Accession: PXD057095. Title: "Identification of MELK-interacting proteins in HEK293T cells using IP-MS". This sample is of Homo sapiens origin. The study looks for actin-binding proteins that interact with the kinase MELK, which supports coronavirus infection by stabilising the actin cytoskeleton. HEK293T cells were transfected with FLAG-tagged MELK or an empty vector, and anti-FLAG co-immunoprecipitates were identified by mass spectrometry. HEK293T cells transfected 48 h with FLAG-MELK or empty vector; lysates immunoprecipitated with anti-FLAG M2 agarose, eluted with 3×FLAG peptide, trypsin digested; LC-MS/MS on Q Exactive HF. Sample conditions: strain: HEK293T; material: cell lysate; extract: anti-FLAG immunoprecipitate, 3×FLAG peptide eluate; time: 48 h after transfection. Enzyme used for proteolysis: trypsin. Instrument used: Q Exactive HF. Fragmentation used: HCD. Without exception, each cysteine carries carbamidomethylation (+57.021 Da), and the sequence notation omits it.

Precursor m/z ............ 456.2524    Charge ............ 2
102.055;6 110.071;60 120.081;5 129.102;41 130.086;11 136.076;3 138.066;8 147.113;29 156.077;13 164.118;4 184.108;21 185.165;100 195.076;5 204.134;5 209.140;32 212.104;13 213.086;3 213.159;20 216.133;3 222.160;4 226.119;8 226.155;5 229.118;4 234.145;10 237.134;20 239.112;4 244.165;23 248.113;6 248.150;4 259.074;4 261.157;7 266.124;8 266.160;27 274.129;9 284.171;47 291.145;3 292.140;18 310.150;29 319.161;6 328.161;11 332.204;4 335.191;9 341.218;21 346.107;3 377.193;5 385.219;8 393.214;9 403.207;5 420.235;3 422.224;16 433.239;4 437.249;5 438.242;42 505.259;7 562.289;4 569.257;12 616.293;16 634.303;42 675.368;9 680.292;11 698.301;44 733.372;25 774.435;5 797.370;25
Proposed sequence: HVLETANK
Conf.: good, 90%
PTMs: none; Formula: C39H66N12O13; Calculated monoisotopic mass: 910.4872 Da; Bonds covered: 5 of 7; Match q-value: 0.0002; Protein match: Maternal embryonic leucine zipper kinase (MELK, Q14680); Location: 74-81; Observed mass: 910.490 Da; Peptide ends: one end was not made by the enzyme
Ions assigned: {"147.113": "y1", "261.157": "y2", "433.239": "y4", "675.368": "y6", "774.435": "y7", "237.134": "b2", "129.102": "y1-H2O", "130.086": "y1-NH3", "332.204": "b3-H2O", "209.140": "a2", "102.055": "immonium E", "110.071": "immonium H"}